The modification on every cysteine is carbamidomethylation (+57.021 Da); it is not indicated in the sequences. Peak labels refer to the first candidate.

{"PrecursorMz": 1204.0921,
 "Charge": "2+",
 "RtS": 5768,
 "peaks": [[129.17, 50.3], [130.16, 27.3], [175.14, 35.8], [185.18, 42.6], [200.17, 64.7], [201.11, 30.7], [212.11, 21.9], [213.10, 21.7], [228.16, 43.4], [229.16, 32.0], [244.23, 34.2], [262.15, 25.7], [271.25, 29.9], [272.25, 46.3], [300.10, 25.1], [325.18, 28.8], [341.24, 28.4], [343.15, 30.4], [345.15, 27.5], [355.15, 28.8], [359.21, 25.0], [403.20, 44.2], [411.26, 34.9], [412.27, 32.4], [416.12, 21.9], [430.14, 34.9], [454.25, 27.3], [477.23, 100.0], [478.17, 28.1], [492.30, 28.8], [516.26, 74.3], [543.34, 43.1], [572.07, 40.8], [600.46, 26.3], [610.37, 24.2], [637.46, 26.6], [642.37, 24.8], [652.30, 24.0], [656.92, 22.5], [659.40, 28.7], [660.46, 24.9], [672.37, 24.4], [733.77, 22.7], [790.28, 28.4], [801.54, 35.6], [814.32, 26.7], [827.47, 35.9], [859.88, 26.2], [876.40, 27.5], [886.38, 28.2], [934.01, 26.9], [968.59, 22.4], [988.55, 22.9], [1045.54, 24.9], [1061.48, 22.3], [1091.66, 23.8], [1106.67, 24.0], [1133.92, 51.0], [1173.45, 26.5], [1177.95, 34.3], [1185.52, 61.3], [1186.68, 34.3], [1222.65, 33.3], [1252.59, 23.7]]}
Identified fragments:
mz,ion
175.14,y1
262.15,y2
477.23,y5
1222.65,y12
516.26,b4
886.38,b7
1185.52,b10
801.54,b14++
403.20,y4-NH3
876.40,y9-NH3
271.25,b2-NH3
478.17,y5 iso1
1186.68,b10 iso1
Candidate sequences:
#1 MRIDQIEALDSIESITDGASSR 90%
Formula: C98H167N29O39S
Theoretical neutral mass: 2406.1697 Da
Mass error: -0.0 ppm
Bond coverage: 7 of 21
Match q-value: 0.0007
Protein match: Fatty acid synthase (MSMEI_4637, I7GCU8)
Residues: 1809-1830
Protein's organism: Mycolicibacterium smegmatis
Order taken from the database: M1-D4, Q5-E7, A8-D10, S11-S14, I15-D17, G18-S20

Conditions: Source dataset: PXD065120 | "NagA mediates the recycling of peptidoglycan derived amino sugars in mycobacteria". Source species: Mycolicibacterium smegmatis. Sample conditions: material: whole cells; medium: Middlebrook 7H9; time: mid-exponential phase (OD600 0.8); genotype: wild type. Cleavage enzyme: trypsin. MS used: Orbitrap Fusion. Fragment tolerance: 0.5 m/z.